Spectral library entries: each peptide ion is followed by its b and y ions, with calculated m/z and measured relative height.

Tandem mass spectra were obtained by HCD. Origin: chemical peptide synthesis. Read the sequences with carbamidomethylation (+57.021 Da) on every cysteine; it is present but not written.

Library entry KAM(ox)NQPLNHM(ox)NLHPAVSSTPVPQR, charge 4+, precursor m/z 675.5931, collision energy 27
• m/z:175.12; int:0.03; label:y1
• m/z:200.14; int:0.01; label:b2
• m/z:200.62; int:0.03; label:y3(2+)
• m/z:295.14; int:0.02; label:b5(2+)
• m/z:298.68; int:0.19; label:y5(2+)
• m/z:343.67; int:0.03; label:b6(2+)
• m/z:347.17; int:0.01; label:b3
• m/z:349.20; int:0.05; label:y6(2+)
• m/z:400.23; int:0.27; label:y3
• m/z:499.30; int:0.04; label:y4
• m/z:521.25; int:0.12; label:b13(3+)
• m/z:525.76; int:0.03; label:b9(2+)
• m/z:550.62; int:0.01; label:y15(3+)
• m/z:553.60; int:0.05; label:b14(3+)
• m/z:569.81; int:0.34; label:y11(2+)
• m/z:577.28; int:0.44; label:b15(3+)
• m/z:596.35; int:1.00; label:y5
• m/z:599.28; int:0.02; label:b10(2+)
• m/z:610.30; int:0.34; label:b16(3+)
• m/z:634.32; int:0.06; label:y17(3+)
• m/z:638.34; int:0.01; label:y12(2+)
• m/z:639.31; int:0.21; label:b17(3+)
• m/z:668.32; int:0.09; label:b18(3+)
• m/z:686.33; int:0.01; label:b6
• m/z:697.40; int:0.15; label:y6
• m/z:702.01; int:0.09; label:b19(3+)
• m/z:704.37; int:0.03; label:y19(3+)
• m/z:712.84; int:0.07; label:b12(2+)
• m/z:734.36; int:0.01; label:b20(3+)
• m/z:751.91; int:0.01; label:y14(2+)
• m/z:767.38; int:0.14; label:b21(3+)
• m/z:781.37; int:0.42; label:b13(2+)
• m/z:784.43; int:0.14; label:y7
• m/z:785.07; int:0.01; label:y21(3+)
• m/z:799.41; int:0.02; label:b7
• m/z:825.43; int:0.03; label:y15(2+)
• m/z:834.08; int:0.03; label:y22(3+)
• m/z:857.76; int:0.06; label:y23(3+)
• m/z:865.42; int:0.02; label:b15(2+)
• m/z:871.46; int:0.33; label:y8
• m/z:893.95; int:0.04; label:y16(2+)
• m/z:913.46; int:0.03; label:b8
• m/z:914.95; int:0.04; label:b16(2+)
• m/z:950.98; int:0.06; label:y17(2+)
• m/z:958.47; int:0.02; label:b17(2+)
• m/z:970.53; int:0.21; label:y9
• m/z:1001.98; int:0.01; label:b18(2+)
• m/z:1041.57; int:0.03; label:y10
• m/z:1052.51; int:0.04; label:b19(2+)
• m/z:1056.04; int:0.01; label:y19(2+)
• m/z:1138.62; int:0.05; label:y11

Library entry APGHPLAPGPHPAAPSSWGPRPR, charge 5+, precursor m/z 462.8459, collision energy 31
• m/z:169.10; int:0.10; label:b2
• m/z:175.12; int:0.04; label:y1
• m/z:182.09; int:0.01; label:b4(2+)
• m/z:226.12; int:0.01; label:b3
• m/z:230.62; int:0.01; label:b5(2+)
• m/z:263.17; int:0.01; label:y4(2+)
• m/z:272.17; int:0.06; label:y2
• m/z:287.16; int:0.10; label:b6(2+)
• m/z:291.68; int:0.01; label:y5(2+)
• m/z:322.68; int:0.01; label:b7(2+)
• m/z:347.19; int:0.03; label:y9(3+)
• m/z:363.18; int:0.05; label:b4
• m/z:370.86; int:0.01; label:y10(3+)
• m/z:384.72; int:0.01; label:y6(2+)
• m/z:399.72; int:0.01; label:b9(2+)
• m/z:426.89; int:0.20; label:y12(3+)
• m/z:428.23; int:0.02; label:y7(2+)
• m/z:448.24; int:0.01; label:b10(2+)
• m/z:460.23; int:0.03; label:b5
• m/z:471.75; int:0.04; label:y8(2+)
• m/z:472.58; int:0.04; label:y13(3+)
• m/z:504.93; int:0.04; label:y14(3+)
• m/z:516.77; int:0.01; label:b11(2+)
• m/z:520.28; int:0.25; label:y9(2+)
• m/z:523.94; int:0.12; label:y15(3+)
• m/z:525.33; int:0.01; label:y4
• m/z:555.79; int:0.21; label:y10(2+)
• m/z:556.29; int:1.00; label:y16(3+)
• m/z:573.31; int:0.11; label:b6
• m/z:579.97; int:0.33; label:y17(3+)
• m/z:582.35; int:0.02; label:y5
• m/z:591.31; int:0.18; label:y11(2+)
• m/z:600.82; int:0.02; label:b13(2+)
• m/z:617.66; int:0.04; label:y18(3+)
• m/z:628.32; int:0.02; label:b20(3+)
• m/z:639.84; int:0.76; label:y12(2+)
• m/z:644.35; int:0.04; label:b7
• m/z:650.01; int:0.25; label:y19(3+)
• m/z:708.37; int:0.03; label:y13(2+)
• m/z:756.89; int:0.03; label:y14(2+)
• m/z:768.43; int:0.01; label:y6
• m/z:785.41; int:0.04; label:y15(2+)
• m/z:798.43; int:0.02; label:b9
• m/z:833.93; int:0.14; label:y16(2+)
• m/z:869.45; int:0.04; label:y17(2+)
• m/z:925.99; int:0.01; label:y18(2+)
• m/z:974.52; int:0.01; label:y19(2+)
• m/z:1039.54; int:0.01; label:y9
• m/z:1110.58; int:0.01; label:y10
• m/z:1278.67; int:0.01; label:y12

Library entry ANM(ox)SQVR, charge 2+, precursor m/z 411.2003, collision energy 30
• m/z:175.12; int:0.67; label:y1
• m/z:186.09; int:0.37; label:b2
• m/z:274.19; int:0.29; label:y2
• m/z:318.66; int:0.11; label:y5(2+)
• m/z:333.12; int:0.08; label:b3
• m/z:375.68; int:0.09; label:y6(2+)
• m/z:402.25; int:0.23; label:y3
• m/z:489.28; int:1.00; label:y4
• m/z:636.31; int:0.67; label:y5
• m/z:750.36; int:0.05; label:y6

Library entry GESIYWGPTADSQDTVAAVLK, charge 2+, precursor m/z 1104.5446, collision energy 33
• m/z:147.11; int:0.13; label:y1
• m/z:187.07; int:0.14; label:b2
• m/z:260.20; int:0.25; label:y2
• m/z:274.10; int:0.40; label:b3
• m/z:359.27; int:0.11; label:y3
• m/z:387.19; int:0.14; label:b4
• m/z:430.30; int:0.14; label:y4
• m/z:501.34; int:0.27; label:y5
• m/z:550.25; int:0.11; label:b5
• m/z:600.41; int:0.10; label:y6
• m/z:701.46; int:0.19; label:y7
• m/z:708.37; int:0.22; label:y14(2+)
• m/z:736.33; int:0.13; label:b6
• m/z:736.88; int:0.12; label:y15(2+)
• m/z:793.35; int:0.14; label:b7
• m/z:816.48; int:0.08; label:y8
• m/z:829.92; int:0.14; label:y16(2+)
• m/z:1031.57; int:0.21; label:y10
• m/z:1146.60; int:0.30; label:y11
• m/z:1217.64; int:0.22; label:y12
• m/z:1318.68; int:0.09; label:y13
• m/z:1415.74; int:0.53; label:y14
• m/z:1472.76; int:1.00; label:y15
• m/z:1658.84; int:0.26; label:y16